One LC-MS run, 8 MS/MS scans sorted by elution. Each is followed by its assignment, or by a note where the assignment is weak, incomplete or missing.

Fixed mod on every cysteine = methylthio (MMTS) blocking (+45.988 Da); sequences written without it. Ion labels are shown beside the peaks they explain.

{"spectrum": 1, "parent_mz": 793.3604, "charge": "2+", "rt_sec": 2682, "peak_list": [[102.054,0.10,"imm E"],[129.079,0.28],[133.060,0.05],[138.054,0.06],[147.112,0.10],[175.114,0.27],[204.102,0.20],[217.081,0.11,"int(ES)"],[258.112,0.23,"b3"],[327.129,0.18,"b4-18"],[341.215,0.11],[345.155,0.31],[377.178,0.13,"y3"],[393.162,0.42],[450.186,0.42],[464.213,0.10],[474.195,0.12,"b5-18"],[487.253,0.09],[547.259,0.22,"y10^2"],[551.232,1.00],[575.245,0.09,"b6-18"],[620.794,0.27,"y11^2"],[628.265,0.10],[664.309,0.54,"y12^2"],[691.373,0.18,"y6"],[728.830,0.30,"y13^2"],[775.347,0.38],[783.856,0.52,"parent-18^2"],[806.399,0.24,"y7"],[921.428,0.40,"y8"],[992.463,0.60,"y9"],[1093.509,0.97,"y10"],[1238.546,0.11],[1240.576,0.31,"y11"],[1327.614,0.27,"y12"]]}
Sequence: GAESFTADDVSKSDR as its M+1 isotope
P(correct): 0.99
Runners-up: none close
Modifications: none

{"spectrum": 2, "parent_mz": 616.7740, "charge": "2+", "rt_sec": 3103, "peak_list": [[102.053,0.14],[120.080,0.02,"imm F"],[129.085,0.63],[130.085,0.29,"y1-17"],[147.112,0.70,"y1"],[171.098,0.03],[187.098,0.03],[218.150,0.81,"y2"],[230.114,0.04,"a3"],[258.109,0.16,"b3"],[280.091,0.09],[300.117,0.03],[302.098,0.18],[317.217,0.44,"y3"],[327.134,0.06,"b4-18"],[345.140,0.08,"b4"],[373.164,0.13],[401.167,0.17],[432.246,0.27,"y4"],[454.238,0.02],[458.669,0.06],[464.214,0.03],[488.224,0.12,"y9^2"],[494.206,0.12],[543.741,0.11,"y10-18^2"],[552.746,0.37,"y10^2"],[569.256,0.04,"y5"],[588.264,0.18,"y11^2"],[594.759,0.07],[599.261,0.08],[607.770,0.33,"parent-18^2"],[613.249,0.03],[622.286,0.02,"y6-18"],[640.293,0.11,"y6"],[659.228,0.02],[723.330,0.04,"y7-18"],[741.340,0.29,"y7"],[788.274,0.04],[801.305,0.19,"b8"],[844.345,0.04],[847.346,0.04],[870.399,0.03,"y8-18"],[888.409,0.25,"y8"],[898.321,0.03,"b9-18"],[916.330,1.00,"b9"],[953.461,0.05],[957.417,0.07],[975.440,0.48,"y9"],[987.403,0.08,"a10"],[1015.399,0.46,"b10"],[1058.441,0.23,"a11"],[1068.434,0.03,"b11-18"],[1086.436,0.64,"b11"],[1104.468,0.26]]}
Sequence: GAESFTADDVAK with a sodium ion in place of a proton (+21.982 Da); the site is not settled
P(correct): 0.90
Runners-up: none close

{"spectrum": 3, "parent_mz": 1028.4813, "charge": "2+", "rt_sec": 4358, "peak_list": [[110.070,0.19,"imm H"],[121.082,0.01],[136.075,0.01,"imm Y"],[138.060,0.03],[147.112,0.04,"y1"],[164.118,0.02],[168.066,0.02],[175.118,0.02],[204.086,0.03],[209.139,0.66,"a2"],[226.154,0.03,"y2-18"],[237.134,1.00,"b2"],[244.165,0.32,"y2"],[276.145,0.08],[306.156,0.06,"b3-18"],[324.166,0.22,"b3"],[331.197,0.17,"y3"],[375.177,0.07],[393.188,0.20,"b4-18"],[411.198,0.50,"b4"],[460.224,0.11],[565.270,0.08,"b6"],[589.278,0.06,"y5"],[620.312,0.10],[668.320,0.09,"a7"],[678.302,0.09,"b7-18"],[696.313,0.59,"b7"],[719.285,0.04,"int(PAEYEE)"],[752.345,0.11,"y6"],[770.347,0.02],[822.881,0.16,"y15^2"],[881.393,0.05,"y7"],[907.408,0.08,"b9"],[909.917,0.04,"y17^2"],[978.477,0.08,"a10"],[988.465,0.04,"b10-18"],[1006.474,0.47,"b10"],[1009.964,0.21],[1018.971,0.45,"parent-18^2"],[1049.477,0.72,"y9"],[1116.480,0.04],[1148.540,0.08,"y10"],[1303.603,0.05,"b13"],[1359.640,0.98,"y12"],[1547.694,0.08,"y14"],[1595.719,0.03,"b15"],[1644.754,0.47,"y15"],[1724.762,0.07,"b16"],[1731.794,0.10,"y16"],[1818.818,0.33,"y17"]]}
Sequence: HVSSPGMPNVPAEYEESPK as its M+1 isotope
P(correct): 0.99
Runners-up: none close
Modifications: none

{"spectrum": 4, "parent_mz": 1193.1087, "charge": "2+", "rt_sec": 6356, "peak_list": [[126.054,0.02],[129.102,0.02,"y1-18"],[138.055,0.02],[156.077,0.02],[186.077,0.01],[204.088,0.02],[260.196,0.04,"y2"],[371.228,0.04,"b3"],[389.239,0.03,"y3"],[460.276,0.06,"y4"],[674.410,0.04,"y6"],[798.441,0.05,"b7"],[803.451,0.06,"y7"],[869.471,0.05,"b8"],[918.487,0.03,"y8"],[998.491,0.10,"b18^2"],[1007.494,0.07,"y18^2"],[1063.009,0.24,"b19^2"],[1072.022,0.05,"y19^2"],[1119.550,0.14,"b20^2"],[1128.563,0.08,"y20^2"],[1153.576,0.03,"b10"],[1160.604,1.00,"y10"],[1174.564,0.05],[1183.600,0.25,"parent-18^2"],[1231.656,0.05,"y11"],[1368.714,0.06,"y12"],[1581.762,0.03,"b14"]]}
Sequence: KLEGELQAM[+15.9949]HAELDETLAELK as its M+1 isotope
P(correct): 0.98
Runners-up: none close
Modifications: oxidation on M9

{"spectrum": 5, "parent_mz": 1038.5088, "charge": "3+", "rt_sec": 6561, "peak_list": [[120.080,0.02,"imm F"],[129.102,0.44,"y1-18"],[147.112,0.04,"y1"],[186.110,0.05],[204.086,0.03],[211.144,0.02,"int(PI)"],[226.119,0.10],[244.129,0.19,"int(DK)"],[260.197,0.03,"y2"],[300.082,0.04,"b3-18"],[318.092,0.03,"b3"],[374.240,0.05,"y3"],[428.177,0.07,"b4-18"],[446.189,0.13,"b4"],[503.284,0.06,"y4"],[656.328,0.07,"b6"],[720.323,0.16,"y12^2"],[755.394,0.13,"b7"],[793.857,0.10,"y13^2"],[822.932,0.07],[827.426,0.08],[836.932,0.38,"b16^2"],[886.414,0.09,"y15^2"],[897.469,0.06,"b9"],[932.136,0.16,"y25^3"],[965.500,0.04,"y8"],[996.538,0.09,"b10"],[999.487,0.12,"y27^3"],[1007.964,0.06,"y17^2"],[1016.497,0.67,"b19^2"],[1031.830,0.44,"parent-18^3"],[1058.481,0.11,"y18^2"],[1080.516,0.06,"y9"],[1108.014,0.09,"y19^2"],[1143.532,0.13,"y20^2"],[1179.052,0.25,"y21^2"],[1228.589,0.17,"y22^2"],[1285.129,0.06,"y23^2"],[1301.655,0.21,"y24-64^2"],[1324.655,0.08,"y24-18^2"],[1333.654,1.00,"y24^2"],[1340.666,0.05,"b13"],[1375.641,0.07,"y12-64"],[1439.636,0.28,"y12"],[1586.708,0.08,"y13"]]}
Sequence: DSDKPIVAAVTNEGKFPM[+15.9949]DDEFSVENLK as its M+2 isotope
P(correct): 0.65
Runners-up: DSDKPIVAAVTNEGKFP[+15.9949]MDDEFSVENLK as its M+2 isotope, probability 0.20
Localization is not certain.

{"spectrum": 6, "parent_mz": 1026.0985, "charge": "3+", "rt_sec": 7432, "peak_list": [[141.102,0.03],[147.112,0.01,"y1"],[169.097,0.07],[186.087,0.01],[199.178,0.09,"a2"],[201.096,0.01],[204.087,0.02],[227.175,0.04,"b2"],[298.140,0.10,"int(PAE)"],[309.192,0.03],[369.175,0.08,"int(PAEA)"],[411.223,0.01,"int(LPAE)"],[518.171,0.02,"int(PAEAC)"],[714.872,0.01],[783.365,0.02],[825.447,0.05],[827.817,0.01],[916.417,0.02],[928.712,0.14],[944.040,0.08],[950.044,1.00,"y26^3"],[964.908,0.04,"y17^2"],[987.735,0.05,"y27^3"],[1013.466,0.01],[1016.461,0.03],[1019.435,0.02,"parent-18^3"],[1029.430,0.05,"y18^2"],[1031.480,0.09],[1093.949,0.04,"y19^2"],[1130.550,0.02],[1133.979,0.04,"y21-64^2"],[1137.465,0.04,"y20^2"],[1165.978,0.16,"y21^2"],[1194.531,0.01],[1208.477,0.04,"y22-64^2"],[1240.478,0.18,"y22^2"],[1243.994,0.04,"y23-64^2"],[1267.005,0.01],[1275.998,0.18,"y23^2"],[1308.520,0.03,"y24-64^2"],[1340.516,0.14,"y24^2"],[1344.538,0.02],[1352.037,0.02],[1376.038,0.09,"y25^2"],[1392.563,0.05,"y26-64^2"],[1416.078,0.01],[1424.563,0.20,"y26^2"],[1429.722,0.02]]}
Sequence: LLPAEACGSEESM[+15.9949]ESQRPCNLGPCTGLK as its M+2 isotope
P(correct): 0.85
Runners-up: none of these, probability 0.15
Modifications: oxidation on M13

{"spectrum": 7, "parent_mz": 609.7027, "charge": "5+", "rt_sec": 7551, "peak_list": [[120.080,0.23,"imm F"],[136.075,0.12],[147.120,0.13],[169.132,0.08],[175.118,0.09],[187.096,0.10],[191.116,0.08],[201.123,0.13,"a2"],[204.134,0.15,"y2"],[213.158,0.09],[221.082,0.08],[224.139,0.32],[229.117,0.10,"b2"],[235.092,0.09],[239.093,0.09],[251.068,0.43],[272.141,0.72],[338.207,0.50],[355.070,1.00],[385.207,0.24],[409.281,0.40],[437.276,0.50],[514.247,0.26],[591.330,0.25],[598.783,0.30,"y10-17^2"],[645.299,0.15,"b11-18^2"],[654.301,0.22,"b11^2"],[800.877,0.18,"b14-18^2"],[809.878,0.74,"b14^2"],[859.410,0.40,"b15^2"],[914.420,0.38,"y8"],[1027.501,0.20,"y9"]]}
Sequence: EVHEGFDKHDIPVDVLWLDIEHTDGK as its M+1 isotope
P(correct): 0.90
Runners-up: none close
Modifications: none

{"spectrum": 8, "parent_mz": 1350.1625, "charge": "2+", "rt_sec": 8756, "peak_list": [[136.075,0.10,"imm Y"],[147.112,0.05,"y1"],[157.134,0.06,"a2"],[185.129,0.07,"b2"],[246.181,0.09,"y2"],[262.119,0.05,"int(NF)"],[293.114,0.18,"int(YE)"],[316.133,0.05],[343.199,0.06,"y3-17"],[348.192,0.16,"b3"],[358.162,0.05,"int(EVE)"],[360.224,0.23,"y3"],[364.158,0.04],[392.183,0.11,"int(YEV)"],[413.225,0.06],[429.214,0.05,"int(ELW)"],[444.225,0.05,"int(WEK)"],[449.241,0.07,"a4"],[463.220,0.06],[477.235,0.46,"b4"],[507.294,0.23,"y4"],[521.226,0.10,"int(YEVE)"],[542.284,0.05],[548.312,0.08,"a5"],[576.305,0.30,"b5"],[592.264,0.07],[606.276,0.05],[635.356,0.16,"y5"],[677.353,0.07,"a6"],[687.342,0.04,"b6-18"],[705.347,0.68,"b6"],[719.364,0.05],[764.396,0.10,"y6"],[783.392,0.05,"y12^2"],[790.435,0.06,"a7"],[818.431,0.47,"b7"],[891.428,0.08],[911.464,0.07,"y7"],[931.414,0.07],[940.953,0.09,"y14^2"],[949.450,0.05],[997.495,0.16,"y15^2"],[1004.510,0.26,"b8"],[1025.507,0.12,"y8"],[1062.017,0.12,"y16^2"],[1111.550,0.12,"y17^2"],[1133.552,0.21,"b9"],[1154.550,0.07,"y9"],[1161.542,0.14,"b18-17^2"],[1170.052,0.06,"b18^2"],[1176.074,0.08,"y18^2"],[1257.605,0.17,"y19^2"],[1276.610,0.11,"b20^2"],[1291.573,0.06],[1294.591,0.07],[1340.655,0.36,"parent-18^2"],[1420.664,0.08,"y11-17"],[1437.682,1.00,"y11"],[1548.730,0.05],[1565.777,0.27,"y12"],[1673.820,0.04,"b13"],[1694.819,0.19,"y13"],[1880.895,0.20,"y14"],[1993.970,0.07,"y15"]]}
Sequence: AIYEVELWEKPWENFEQFNVK as its M+1 isotope
P(correct): 0.99
Runners-up: none close
Modifications: none

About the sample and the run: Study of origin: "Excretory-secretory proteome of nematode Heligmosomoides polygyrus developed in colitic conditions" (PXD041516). The sample was prepared from Heligmosomoides polygyrus bakeri. L4 larvae collected 6 days post infection, cultured in vitro by sex; excretory-secretory proteins trypsin digested; LC-MS/MS on LTQ Orbitrap Elite (HCD); Mascot search against NCBInr Nematoda. Sample details: material: excretory-secretory products; time: L4 stage (6 days post infection). The peptides come from proteins digested with trypsin. Instrument used: LTQ Orbitrap Elite.